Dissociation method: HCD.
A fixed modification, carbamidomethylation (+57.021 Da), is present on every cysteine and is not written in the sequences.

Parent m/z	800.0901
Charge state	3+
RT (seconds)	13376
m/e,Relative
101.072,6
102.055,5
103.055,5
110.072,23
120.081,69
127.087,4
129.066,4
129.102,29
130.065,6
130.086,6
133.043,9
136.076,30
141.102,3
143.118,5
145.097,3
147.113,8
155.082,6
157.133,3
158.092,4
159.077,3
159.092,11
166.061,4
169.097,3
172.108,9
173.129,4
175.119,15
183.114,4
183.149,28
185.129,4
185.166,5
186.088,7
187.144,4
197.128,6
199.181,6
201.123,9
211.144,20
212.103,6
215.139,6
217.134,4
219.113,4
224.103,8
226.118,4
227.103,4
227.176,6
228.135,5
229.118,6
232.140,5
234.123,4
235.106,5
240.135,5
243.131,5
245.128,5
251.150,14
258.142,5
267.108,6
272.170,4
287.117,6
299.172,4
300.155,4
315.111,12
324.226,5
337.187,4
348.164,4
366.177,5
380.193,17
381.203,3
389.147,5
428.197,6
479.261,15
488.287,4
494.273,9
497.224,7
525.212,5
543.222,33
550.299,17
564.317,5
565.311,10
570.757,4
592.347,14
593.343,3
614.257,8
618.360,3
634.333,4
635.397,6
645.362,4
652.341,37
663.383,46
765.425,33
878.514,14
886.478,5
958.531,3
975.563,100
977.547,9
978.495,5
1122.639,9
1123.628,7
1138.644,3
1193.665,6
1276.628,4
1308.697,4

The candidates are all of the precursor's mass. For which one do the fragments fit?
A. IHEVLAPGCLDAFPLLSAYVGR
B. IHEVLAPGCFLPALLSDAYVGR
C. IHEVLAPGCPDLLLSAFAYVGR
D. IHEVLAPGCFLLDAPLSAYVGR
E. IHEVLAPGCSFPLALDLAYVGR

A, that is, IHEVLAPGCLDAFPLLSAYVGR. Match counts for b and y ions: 19 for A, 10 for B, 10 for C, 12 for D and 11 for E.

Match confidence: very strong, 99%
Identified fragments: 175.119 [y1 +R]; 232.140 [y2 +G]; 494.273 [y4 +YV]; 565.311 [y5 +A]; 652.341 [y6 +S]; 765.425 [y7 +L]; 878.514 [y8 +L]; 975.563 [y9 +P]; 488.287 [y9^2]; 1122.639 [y10 +F]; 1193.665 [y11 +A]; 1308.697 [y12 +D]; 251.150 [b2 +IH]; 380.193 [b3 +E]; 479.261 [b4 +V]; 240.135 [b4^2]; 592.347 [b5 +L]; 663.383 [b6 +A]; 1276.628 [b12]; 158.092 [y1-NH3]; 634.333 [y6-H2O]; 958.531 [y9-NH3]; 127.087 [internal-PG-CO]; 141.102 [internal-AP-CO]; 155.082 [internal-PG]; 157.133 [internal-LA-CO]; 159.077 [internal-SA]; 169.097 [internal-AP]; 173.129 [internal-LS-CO]; 183.114 [internal-LS-H2O]; 183.149 [internal-PL-CO]; 185.129 [internal-LA]; 199.181 [internal-LL-CO]; 201.123 [internal-LS]; 211.144 [internal-PL]; 217.134 [internal-FP-CO]; 219.113 [internal-AF]; 226.118 [internal-APG]; 227.176 [internal-LL]; 229.118 [internal-EV]; 235.106 [internal-AY]; 245.128 [internal-FP]; 267.108 [internal-HE]; 300.155 [internal-LDA]; 315.111 [internal-PGC]; 324.226 [internal-PLL]; 348.164 [internal-HEV-H2O]; 366.177 [internal-HEV]; 389.147 [internal-CLD]; 428.197 [internal-PGCL]; 543.222 [internal-PGCLD]; 614.257 [internal-PGCLDA]; 645.362 [internal-PLLSAY]; 102.055 [imm(E)]; 110.072 [imm(H)]; 120.081 [imm(F)]; 133.043 [imm(C(cam))]; 136.076 [imm(Y)]